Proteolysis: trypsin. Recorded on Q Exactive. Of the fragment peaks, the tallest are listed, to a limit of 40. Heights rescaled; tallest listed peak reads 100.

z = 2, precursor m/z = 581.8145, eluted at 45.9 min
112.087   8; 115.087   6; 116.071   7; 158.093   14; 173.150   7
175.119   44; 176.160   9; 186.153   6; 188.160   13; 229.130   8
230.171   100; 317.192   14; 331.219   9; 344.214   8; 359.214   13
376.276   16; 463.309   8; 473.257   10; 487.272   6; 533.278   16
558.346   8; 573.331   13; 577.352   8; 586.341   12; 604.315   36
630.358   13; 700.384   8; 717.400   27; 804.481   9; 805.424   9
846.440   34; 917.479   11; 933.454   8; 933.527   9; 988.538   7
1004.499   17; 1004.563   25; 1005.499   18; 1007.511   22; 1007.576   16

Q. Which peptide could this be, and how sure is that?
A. (tmt)-SSEALEAAR
Match probability: 99%

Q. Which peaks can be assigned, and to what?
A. 230.171 whole tag, 175.119 y1, 604.315 b4, 846.440 b6, 717.400 b5, 533.278 b3, 158.093 y1-NH3, 317.192 y3, 630.358 y6, 917.479 b7, 112.087 imm. R-NH3, 229.130 y2-NH3